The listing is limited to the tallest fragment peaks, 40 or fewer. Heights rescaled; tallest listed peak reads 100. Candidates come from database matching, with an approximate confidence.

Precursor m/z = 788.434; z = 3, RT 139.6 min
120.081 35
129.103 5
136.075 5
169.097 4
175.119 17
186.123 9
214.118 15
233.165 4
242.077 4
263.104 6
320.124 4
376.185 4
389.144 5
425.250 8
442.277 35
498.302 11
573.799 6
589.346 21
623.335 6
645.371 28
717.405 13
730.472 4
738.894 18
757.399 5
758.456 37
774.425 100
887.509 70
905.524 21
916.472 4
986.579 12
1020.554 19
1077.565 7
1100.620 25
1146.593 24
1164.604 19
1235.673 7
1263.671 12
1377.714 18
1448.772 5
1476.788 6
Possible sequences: {"RDILFLFDGSVNVLGQFPAVR": "99%"}
Mods: none
Formula: C110H171N29O29
Explained intensity: 94%
Bonds covered: 15 of 20
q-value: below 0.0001
Stretches of unproven order: R1-L4, P18-V20
Marked peaks:
- 774.425: y7
- 887.509: y8
- 758.456: b6
- 442.277: y4
- 120.081: imm F
- 645.371: b5
- 1100.620: y10
- 1146.593: b10-H2O
- 589.346: y5
- 905.524: b7
- 1164.604: b10
- 1020.554: b8
- 738.894: b13 2+
- 1377.714: b12
- 175.119: y1
- 214.118: internal VN
- 717.405: y6
- 1263.671: b11
- 986.579: y9
- 498.302: b4
- 186.123: internal VN-CO
- 425.250: y4-NH3
- 1077.565: b9
- 1235.673: a11
- 573.799: b10-H2O 2+
- 263.104: internal FD
- 1476.788: b13
- 623.335: b11-H2O 2+
- 757.399: y7-NH3
- 320.124: internal FDG
- 169.097: internal PA
- 376.185: internal LFD

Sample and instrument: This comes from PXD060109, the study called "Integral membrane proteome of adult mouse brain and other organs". The sample was obtained from Mus musculus. Sample details: genotype: wild type; material: bladder; extract: integral membrane fraction (carbonate-extracted); time: adult. The digestion used trypsin.